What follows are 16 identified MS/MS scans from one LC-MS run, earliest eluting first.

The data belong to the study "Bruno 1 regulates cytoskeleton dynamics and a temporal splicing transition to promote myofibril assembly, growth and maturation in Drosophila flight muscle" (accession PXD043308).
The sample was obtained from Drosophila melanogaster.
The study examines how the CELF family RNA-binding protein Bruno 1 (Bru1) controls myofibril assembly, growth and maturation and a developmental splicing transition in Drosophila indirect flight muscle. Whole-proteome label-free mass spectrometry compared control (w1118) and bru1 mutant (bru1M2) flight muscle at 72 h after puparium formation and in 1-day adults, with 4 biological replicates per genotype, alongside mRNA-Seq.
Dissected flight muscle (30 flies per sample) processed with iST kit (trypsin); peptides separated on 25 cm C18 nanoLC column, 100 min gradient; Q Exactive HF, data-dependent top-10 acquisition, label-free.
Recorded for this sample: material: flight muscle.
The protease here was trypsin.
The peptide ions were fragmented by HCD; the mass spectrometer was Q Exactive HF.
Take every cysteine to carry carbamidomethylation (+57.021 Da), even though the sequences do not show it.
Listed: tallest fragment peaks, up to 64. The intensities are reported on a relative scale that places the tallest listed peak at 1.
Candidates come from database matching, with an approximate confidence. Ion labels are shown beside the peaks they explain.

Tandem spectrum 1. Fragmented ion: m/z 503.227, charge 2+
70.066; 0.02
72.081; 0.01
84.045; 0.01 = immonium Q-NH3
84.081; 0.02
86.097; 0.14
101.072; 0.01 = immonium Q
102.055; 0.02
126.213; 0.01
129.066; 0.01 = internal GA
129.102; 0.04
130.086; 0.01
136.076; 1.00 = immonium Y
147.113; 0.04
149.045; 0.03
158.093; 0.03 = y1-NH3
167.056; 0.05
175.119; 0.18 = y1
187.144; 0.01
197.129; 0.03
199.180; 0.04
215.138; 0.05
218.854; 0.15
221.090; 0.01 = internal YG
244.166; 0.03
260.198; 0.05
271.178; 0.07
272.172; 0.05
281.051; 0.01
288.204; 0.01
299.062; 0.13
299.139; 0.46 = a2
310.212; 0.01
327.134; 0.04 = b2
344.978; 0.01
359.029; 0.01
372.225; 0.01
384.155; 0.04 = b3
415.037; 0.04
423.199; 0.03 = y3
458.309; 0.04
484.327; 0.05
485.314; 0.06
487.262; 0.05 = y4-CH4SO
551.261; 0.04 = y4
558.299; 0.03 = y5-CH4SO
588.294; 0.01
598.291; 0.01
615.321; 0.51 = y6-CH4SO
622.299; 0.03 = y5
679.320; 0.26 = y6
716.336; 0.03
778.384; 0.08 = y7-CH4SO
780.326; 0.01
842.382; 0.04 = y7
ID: YYGAQTM(ox)R
Confidence in the match: confident
Close rivals: none

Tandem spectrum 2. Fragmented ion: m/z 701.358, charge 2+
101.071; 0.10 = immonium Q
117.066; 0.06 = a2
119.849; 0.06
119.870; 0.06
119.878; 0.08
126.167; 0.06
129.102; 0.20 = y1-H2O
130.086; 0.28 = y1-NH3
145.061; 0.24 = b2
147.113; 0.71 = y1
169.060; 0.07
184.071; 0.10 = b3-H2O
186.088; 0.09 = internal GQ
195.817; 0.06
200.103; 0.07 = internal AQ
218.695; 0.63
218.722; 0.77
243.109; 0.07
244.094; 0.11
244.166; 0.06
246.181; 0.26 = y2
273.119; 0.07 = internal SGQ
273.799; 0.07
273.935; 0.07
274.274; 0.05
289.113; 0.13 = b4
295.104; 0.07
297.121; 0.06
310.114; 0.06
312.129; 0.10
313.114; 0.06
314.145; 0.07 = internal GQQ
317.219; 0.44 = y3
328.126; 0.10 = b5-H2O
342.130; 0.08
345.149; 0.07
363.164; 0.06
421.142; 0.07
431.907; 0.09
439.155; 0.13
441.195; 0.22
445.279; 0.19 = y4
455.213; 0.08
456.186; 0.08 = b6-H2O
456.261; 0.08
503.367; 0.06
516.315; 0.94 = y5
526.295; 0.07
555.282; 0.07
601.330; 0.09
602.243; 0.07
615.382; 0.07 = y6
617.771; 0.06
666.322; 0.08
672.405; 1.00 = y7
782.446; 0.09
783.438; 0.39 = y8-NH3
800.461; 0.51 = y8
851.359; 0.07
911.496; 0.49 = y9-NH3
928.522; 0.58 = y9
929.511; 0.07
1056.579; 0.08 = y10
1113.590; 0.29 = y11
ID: GSGSGQQQGVAQAVK
Confidence in the match: confident
Close rivals: none

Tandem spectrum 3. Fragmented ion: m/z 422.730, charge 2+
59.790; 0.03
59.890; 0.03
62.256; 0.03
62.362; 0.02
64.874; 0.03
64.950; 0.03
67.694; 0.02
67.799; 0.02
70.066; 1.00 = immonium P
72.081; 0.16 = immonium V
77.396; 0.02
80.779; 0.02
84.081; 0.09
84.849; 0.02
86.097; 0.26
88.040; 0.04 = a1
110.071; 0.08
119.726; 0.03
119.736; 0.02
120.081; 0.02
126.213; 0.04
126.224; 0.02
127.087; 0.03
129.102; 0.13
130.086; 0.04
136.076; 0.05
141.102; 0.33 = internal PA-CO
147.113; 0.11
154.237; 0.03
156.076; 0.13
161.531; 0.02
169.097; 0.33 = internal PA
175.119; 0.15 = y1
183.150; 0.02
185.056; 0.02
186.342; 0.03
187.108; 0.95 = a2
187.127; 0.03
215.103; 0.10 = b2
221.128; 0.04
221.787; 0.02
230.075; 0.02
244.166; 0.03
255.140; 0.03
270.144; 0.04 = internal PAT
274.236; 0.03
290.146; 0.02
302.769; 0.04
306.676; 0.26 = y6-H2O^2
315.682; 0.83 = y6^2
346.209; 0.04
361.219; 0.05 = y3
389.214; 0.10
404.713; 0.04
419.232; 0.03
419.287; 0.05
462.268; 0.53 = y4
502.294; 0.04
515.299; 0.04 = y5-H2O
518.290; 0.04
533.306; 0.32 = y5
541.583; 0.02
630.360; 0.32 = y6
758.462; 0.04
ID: DVPATSVR
Confidence in the match: probable
Close rivals: none

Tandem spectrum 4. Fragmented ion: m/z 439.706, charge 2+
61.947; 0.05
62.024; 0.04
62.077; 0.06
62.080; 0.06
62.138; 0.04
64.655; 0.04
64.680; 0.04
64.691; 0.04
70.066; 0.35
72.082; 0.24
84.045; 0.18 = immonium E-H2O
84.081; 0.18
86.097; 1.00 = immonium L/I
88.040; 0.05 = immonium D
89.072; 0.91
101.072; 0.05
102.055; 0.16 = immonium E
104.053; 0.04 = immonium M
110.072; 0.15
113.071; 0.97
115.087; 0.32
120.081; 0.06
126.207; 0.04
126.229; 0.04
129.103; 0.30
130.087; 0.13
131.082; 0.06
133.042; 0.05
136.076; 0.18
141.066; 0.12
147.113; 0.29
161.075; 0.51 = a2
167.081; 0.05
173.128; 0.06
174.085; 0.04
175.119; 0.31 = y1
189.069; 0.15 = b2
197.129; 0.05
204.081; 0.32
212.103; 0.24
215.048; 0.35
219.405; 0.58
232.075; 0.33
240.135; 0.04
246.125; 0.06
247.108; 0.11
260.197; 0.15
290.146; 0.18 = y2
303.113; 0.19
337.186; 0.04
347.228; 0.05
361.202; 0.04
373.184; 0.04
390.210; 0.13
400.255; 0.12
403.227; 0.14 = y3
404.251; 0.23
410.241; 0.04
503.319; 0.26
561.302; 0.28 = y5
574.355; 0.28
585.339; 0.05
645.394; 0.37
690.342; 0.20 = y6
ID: GMEGTIDR
Confidence in the match: probable
Close rivals: none

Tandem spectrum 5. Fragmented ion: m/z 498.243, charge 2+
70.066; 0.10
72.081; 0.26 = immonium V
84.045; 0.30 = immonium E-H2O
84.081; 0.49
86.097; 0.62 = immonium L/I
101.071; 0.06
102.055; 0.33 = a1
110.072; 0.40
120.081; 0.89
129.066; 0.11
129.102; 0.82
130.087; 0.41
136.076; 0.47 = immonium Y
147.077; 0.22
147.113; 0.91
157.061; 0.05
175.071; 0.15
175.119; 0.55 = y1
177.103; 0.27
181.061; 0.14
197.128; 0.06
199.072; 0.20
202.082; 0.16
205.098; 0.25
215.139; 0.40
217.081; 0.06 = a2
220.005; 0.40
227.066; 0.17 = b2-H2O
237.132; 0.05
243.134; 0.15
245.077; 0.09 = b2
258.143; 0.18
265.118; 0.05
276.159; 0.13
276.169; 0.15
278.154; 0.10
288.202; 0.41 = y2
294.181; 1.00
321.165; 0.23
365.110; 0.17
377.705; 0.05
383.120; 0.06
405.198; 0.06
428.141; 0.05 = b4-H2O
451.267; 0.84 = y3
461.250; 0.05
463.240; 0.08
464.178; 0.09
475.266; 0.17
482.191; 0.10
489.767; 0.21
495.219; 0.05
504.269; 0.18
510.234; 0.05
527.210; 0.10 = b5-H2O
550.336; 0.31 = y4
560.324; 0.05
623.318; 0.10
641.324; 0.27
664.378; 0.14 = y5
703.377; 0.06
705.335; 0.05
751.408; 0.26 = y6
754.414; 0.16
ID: EDSNVYIR
Confidence in the match: confident
Close rivals: none
Looks chimeric with: ELIHVEEK/2 at m/z 498.77, with y1 147.113, b2 243.134, y3 405.198, y4 504.269, y5 641.324, y6 754.414

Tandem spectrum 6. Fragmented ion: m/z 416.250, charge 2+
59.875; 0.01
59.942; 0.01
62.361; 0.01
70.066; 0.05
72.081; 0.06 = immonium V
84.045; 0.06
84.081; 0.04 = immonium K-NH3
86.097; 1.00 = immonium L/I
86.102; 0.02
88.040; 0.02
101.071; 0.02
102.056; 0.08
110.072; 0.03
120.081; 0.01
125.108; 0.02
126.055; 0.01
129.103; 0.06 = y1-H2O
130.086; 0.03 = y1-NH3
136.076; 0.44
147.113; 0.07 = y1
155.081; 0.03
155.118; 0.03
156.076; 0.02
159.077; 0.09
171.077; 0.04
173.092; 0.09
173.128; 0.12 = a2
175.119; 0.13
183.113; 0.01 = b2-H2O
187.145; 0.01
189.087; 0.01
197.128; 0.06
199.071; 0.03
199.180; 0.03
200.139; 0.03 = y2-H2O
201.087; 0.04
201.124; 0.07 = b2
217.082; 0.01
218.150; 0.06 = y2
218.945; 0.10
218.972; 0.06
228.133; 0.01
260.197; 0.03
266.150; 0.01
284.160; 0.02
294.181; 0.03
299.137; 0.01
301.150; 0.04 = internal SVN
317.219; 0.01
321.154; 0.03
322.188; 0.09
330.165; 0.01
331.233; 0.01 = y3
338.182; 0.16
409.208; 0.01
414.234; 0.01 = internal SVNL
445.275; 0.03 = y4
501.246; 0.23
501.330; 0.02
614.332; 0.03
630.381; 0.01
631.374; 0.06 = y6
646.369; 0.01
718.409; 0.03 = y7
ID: LSSVNLAK
Confidence in the match: confident
Close rivals: none

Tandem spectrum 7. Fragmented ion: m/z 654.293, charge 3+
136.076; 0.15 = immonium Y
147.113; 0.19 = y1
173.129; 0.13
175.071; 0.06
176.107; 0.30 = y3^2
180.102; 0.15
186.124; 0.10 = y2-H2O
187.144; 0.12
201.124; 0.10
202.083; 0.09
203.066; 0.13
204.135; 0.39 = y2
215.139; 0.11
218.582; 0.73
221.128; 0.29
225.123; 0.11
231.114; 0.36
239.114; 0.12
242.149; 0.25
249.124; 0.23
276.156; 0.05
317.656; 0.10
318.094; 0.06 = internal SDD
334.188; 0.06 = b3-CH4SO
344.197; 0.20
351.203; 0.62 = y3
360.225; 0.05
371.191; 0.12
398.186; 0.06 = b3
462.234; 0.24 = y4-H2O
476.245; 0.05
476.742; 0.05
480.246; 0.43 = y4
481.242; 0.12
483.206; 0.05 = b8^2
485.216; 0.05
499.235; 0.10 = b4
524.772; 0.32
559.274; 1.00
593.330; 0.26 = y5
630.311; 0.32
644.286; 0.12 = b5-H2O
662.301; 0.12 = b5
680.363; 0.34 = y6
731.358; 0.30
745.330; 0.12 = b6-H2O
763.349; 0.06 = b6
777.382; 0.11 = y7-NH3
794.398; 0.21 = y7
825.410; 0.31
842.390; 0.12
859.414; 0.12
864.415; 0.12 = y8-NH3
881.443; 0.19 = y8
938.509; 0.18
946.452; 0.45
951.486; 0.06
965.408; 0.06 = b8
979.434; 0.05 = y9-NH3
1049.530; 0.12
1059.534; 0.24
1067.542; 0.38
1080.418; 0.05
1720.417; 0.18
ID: LM(ox)HTYTSDDSNSIEFGK
Confidence in the match: confident
Close rivals: none

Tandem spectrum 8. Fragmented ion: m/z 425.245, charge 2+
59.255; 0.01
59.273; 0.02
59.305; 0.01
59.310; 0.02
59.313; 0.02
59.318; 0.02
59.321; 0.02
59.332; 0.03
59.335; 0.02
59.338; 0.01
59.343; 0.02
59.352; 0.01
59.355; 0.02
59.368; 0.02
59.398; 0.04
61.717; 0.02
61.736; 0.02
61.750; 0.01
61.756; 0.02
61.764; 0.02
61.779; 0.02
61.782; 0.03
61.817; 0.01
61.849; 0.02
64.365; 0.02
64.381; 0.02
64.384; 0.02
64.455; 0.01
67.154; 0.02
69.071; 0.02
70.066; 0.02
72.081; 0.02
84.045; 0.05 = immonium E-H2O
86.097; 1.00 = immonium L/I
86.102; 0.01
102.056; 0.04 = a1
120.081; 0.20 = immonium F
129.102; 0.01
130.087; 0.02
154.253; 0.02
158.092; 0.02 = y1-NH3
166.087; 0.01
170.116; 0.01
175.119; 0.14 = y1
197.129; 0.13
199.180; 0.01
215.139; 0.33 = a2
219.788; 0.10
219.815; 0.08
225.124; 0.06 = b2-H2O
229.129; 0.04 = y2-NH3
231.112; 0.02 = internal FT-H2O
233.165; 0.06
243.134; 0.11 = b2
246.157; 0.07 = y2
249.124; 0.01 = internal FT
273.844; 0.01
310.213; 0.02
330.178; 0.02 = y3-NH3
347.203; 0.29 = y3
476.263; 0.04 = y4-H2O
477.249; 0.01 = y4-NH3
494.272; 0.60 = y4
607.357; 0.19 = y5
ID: ELIFTAR
Confidence in the match: confident
Close rivals: none

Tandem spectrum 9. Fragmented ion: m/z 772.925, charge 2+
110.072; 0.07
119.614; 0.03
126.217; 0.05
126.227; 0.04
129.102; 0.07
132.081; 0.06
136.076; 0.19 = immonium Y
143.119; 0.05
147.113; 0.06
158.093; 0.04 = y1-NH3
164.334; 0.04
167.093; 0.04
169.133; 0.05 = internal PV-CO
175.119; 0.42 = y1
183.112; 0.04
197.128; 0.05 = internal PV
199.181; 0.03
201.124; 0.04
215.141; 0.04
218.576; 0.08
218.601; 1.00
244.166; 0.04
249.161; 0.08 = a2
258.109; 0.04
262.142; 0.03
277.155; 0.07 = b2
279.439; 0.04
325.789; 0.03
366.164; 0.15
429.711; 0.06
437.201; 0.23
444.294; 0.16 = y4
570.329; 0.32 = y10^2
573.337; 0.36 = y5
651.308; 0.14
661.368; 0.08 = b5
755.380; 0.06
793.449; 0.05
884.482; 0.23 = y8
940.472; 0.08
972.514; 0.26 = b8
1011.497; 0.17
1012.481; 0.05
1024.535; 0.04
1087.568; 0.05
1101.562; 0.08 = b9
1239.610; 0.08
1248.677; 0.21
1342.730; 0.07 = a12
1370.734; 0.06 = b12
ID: YLEVRPVDEVAVR
Confidence in the match: confident
Close rivals: none

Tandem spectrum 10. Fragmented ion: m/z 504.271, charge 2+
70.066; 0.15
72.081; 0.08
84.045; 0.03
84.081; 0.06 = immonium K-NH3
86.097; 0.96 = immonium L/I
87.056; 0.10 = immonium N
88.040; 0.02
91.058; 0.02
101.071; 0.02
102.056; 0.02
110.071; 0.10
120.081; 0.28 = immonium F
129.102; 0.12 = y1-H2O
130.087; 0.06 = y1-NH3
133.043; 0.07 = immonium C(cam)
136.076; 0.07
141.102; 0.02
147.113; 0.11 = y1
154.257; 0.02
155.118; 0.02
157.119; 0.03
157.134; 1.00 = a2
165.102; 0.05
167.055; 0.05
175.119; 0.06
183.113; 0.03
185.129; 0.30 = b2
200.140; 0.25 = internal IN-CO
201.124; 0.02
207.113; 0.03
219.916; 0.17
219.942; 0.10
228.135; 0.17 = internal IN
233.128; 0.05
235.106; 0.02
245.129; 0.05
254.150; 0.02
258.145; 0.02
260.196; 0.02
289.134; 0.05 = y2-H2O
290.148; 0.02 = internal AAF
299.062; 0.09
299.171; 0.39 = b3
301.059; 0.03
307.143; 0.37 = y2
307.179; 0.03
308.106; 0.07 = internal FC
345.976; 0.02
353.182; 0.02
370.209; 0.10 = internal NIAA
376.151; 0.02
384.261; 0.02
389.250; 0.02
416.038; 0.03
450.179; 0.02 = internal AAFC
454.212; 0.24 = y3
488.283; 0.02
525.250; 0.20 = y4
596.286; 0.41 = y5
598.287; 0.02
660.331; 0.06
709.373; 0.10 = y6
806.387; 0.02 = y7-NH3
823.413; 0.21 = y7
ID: AINIAAFCK
Confidence in the match: confident
Close rivals: none

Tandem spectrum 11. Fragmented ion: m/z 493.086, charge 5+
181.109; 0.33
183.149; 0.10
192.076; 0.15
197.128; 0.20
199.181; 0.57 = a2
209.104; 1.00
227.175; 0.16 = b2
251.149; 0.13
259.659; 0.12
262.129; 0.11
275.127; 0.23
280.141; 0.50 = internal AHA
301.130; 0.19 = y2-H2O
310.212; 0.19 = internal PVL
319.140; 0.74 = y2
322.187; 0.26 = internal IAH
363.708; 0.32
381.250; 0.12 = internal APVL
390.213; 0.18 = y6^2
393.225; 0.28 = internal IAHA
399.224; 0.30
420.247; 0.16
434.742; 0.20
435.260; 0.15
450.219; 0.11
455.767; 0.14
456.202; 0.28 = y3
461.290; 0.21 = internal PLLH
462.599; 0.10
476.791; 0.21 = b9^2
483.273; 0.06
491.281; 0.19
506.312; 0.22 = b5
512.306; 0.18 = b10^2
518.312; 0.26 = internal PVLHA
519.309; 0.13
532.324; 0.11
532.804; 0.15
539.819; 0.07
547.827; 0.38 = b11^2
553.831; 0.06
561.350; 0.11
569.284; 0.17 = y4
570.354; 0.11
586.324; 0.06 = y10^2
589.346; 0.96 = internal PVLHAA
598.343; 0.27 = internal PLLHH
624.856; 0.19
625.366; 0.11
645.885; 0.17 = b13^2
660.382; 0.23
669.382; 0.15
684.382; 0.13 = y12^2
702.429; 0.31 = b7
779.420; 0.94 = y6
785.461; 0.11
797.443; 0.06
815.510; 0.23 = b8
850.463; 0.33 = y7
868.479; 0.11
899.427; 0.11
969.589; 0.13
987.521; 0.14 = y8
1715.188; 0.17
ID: IIAHAPVLHAAPVLAHAPLLHHY
Confidence in the match: confident
Close rivals: none

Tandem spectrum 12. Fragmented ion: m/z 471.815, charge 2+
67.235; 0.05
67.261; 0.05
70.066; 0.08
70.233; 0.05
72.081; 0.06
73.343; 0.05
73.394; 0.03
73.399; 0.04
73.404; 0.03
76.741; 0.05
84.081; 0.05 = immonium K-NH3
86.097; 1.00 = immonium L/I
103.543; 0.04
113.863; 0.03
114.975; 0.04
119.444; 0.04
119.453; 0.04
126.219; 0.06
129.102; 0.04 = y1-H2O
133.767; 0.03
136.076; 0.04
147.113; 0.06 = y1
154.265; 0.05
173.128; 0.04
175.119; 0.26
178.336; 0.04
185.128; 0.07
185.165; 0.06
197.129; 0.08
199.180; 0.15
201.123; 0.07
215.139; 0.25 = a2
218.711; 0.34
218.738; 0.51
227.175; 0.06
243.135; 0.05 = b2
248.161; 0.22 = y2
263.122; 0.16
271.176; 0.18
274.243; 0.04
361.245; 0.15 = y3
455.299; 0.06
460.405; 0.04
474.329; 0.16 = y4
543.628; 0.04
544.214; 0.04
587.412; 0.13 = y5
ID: ELLLILTK
Confidence in the match: confident
Close rivals: none

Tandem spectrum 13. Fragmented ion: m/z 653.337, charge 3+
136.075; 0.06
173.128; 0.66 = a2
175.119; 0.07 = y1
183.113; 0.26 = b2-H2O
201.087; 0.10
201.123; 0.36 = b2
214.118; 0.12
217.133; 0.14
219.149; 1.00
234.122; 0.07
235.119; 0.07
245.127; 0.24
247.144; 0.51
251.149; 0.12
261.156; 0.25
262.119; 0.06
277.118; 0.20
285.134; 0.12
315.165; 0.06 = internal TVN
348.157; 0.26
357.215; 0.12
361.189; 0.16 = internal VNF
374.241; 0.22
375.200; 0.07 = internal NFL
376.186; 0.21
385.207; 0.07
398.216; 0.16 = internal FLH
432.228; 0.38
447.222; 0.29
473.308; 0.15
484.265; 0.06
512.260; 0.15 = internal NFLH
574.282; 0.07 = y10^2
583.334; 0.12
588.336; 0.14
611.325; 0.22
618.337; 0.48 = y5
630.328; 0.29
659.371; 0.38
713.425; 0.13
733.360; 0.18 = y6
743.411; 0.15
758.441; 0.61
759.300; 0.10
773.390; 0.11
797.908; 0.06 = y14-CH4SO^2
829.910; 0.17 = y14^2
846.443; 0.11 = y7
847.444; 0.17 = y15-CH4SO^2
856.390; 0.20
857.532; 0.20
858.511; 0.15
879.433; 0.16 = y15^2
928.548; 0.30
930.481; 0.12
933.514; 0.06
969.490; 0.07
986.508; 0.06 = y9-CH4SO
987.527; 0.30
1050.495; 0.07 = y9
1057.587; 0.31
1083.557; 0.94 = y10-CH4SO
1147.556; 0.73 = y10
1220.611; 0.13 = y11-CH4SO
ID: VTVNFLHPGM(ox)IDSGIWR
Confidence in the match: confident
Close rivals: none

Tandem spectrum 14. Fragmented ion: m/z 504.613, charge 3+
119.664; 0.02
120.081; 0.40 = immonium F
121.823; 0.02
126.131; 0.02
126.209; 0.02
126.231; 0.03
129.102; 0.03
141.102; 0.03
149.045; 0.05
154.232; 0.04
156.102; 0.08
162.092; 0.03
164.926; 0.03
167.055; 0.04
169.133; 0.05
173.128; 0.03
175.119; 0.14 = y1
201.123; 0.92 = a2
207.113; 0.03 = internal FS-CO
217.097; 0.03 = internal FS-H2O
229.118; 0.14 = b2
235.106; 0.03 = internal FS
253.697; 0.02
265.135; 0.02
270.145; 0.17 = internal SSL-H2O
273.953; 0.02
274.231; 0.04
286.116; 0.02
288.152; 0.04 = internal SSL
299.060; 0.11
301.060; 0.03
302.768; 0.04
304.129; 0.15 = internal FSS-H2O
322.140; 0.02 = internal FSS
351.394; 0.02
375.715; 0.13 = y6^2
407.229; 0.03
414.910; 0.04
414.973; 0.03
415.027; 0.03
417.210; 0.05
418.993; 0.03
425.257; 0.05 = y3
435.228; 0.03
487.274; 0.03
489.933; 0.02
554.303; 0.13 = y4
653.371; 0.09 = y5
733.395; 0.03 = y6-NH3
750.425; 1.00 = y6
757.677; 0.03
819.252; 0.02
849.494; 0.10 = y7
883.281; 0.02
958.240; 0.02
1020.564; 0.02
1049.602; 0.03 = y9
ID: DIFSSLVPVELHR
Confidence in the match: confident
Close rivals: none

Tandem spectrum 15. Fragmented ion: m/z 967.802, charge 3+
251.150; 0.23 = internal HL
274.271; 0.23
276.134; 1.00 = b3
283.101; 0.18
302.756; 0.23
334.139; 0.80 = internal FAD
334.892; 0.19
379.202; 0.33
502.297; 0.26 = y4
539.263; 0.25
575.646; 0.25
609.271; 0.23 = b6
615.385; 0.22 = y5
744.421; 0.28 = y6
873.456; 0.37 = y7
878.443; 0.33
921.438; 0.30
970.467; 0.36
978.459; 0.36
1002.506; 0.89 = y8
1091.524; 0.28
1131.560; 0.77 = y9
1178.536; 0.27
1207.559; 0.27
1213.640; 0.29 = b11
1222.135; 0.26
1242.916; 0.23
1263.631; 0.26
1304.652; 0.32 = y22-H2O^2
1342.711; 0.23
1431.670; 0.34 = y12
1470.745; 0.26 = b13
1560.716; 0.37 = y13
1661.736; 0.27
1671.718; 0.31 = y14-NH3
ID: GAFADFIIQHLQEGNEEEEELNQIK
Confidence in the match: probable
Close rivals: none

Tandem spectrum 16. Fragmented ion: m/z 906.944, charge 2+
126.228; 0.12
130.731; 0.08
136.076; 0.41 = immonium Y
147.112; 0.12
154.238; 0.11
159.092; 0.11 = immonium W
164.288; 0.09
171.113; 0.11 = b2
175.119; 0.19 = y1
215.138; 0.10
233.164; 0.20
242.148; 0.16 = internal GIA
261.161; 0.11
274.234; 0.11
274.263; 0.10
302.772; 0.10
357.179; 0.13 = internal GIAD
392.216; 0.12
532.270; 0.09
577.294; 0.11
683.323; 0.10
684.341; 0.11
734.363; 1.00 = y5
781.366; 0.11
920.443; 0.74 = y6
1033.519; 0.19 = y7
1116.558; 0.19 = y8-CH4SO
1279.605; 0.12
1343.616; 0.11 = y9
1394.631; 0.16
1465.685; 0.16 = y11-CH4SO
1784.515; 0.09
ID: IGIADYM(ox)IWPWFER
Confidence in the match: probable
Close rivals: none